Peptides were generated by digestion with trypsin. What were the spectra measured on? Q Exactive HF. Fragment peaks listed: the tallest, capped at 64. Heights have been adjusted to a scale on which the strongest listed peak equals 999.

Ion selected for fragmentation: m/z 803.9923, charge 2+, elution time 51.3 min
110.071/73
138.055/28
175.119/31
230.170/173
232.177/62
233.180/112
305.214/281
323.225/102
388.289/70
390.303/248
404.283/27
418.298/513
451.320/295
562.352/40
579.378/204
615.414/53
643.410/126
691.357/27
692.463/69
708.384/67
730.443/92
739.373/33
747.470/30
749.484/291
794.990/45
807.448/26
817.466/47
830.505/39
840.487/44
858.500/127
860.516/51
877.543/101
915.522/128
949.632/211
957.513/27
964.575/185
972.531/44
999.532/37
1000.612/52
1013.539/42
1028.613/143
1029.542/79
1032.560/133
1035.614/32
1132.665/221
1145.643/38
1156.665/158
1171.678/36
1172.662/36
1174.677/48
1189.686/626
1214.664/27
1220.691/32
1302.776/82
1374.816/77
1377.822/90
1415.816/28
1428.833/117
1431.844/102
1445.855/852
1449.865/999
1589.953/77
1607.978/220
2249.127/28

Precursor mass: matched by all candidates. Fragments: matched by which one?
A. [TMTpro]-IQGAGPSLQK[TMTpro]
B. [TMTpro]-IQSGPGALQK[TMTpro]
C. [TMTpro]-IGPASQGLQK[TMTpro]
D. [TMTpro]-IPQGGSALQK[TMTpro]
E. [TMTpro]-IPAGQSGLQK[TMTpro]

C, namely [TMTpro]-IGPASQGLQK[TMTpro].

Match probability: 99%
Fragment assignments: y1 451.32 | y2 579.38 | y3 692.46 | y4 749.48 | y5 877.54 | y6 964.58 | y7 1035.61 | y8 1132.67 | y9 1189.69 | b1 418.30 | b4 643.41 | b5 730.44 | b6 858.50 | b7 915.52 | b8 1028.61 | b9 1156.67 | y2-NH3 562.35 | y5-NH3 860.52 | y9-H2O 1171.68 | y9-NH3 1172.66 | b6-H2O 840.49 | a1 390.30 | a4 615.41 | a6 830.51 | a8 1000.61 | precursor-H2O(2+) 794.99 | intact tag 305.21